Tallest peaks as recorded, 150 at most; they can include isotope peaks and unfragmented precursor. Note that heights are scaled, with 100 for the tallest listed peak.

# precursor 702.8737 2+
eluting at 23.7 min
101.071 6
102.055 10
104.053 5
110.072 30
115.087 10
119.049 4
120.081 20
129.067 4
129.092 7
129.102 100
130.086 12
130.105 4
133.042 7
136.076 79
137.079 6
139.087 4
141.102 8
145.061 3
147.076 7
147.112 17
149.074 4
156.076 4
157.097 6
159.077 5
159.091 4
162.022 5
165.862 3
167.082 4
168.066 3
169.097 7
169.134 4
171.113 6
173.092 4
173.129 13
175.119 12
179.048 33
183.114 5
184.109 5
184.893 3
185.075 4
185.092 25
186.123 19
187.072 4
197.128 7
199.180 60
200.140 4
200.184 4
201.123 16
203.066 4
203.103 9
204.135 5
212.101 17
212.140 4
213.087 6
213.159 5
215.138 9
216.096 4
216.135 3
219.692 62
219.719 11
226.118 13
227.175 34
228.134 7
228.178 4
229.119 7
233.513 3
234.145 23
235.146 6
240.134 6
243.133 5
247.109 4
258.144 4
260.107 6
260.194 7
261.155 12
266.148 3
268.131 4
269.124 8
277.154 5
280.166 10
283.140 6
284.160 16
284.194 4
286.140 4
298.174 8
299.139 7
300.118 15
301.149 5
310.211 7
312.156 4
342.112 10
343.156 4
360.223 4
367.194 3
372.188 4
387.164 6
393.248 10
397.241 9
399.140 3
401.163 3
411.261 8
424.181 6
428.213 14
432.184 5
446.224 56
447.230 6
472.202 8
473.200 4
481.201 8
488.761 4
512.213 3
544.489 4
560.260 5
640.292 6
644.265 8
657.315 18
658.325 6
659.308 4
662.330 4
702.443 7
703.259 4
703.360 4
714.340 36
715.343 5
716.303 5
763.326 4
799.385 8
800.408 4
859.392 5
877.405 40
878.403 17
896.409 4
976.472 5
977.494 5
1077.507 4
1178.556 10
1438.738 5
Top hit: ILTTVYGPNPDSK
Chance of being right: 99%
Close rivals: none in contention
Modifications: none
Calculated mass: 1403.7296 Da
Intensity explained: 45%
Bonds covered: 10 of 12
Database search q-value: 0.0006
Source protein: Exosome complex component MTR3, putative (PF3D7_0209200, O96177)
Species: Plasmodium falciparum
Observed mass: 1403.733 Da
Order taken from the database: P10-D11
Ions assigned: 147.112 = y1, 234.145 = y2, 446.224 = y4, 560.260 = y5, 657.315 = y6, 714.340 = y7, 877.405 = y8, 976.472 = y9, 1077.507 = y10, 1178.556 = y11, 227.175 = b2, 129.102 = y1-H2O, 130.086 = y1-NH3, 216.135 = y2-H2O, 428.213 = y4-H2O, 640.292 = y6-NH3, 859.392 = y8-H2O, 310.211 = b3-H2O, 411.261 = b4-H2O, 199.180 = a2, 269.124 = internal GPN, 300.118 = internal PDS, 424.181 = internal PNPD, 432.184 = internal YGPN, 136.076 = Y immonium, 130.105 = y1-H2O 13C, 137.079 = Y immonium 13C, 200.184 = a2 13C, 228.178 = b2 13C, 235.146 = y2 13C, 447.230 = y4 13C, 715.343 = y7 13C, 878.403 = y8 13C

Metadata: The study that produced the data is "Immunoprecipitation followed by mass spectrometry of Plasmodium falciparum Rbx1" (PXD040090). Organism of origin: Plasmodium falciparum 3D7. Experimental condition: genotype: episomal PfRbx1-myc expression; treatment: Myc-Trap immunoprecipitation; extract: anti-Myc immunoprecipitate eluate. Protein cleavage by trypsin. Which instrument and fragmentation? Q Exactive HF and HCD.